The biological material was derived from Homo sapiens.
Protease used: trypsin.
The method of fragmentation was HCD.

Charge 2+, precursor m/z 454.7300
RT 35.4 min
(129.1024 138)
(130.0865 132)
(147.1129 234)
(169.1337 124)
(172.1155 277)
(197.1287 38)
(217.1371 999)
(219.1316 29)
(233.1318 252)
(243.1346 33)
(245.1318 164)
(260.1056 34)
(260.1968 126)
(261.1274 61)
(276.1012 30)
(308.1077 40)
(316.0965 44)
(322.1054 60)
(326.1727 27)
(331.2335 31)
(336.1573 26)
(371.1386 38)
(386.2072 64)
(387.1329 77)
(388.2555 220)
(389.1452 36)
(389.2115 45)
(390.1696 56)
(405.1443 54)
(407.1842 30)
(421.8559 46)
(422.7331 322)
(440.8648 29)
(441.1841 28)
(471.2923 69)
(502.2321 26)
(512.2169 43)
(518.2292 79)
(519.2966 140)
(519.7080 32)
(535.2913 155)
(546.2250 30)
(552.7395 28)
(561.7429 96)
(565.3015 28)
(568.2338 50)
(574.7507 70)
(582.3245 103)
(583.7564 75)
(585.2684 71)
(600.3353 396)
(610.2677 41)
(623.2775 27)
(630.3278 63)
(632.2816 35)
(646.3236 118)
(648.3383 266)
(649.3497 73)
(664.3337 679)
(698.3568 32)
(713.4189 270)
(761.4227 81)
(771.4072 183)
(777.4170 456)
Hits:
* MLEM[Oxidation]GAIK (prob. 0.90)
* M[Oxidation]LEMGAIK (prob. 0.10)
The fragments leave the site open.
Protein: CMP-N-acetylneuraminate-beta-galactosamide-alpha-2,3-sialyltransferase 4 (ST3GAL4, Q11206)
Position in protein: 321-328
Organism: Homo sapiens
Identified fragments (top candidate): [(129.1024, "y1-H2O+"), (130.0865, "y1-NH3+"), (147.1129, "y1+"), (217.1371, "a2+"), (243.1346, "LE internal"), (245.1318, "b2+"), (260.1968, "y2+"), (276.1012, "M[Oxidation]GA internal"), (331.2335, "y3+"), (388.2555, "y4+"), (389.2115, "y7++"), (390.1696, "LEM[Oxidation] internal"), (405.1443, "EM[Oxidation]GA internal"), (422.7331, "precursor-CH4SO++"), (471.2923, "y5-CH4SO+"), (535.2913, "y5+"), (585.2684, "b6-CH4SO+"), (600.3353, "y6-CH4SO+"), (646.3236, "y6-H2O+"), (664.3337, "y6+"), (698.3568, "b7-CH4SO+"), (713.4189, "y7-CH4SO+"), (777.4170, "y7+")]